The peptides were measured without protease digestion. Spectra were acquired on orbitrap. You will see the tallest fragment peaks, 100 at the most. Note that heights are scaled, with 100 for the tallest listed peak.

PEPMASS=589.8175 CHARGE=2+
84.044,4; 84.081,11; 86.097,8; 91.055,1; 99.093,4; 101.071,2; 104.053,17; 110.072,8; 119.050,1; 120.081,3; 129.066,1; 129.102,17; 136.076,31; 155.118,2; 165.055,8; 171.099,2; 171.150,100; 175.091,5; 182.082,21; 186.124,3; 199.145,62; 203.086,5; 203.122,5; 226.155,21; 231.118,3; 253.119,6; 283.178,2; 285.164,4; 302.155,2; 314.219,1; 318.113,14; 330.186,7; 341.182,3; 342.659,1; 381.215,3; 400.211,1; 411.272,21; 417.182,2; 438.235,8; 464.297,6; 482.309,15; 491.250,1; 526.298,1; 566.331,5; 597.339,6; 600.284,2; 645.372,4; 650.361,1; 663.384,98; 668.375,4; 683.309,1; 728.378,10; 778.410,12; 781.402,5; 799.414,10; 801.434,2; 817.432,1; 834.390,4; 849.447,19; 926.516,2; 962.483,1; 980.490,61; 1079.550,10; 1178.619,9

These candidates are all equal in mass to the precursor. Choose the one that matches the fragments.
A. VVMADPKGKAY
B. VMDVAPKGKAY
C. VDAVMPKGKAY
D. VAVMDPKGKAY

The answer is A.

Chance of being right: 99%
Peaks accounted for: imm K-NH3 at 84.081; imm M at 104.053; imm Y at 136.076; a2 at 171.150; int MA-CO at 175.091; y1 at 182.082; int KG at 186.124; b2 at 199.145; int MA at 203.086; int VM-CO at 203.122; int PK at 226.155; int VM at 231.118; y2 at 253.119; int PKG at 283.178; int VMA at 302.155; int KGK at 314.219; int MAD at 318.113; b3 at 330.186; int DPK at 341.182; y3 at 381.215; int PKGK at 411.272; int VMAD at 417.182; y4 at 438.235; int PKGKA at 482.309; y5 at 566.331; y6 at 663.384; y7 at 778.410; y8 at 849.447; b9 at 926.516; y9-H2O at 962.483; y9 at 980.490; y10 at 1079.550; precursor at 1178.619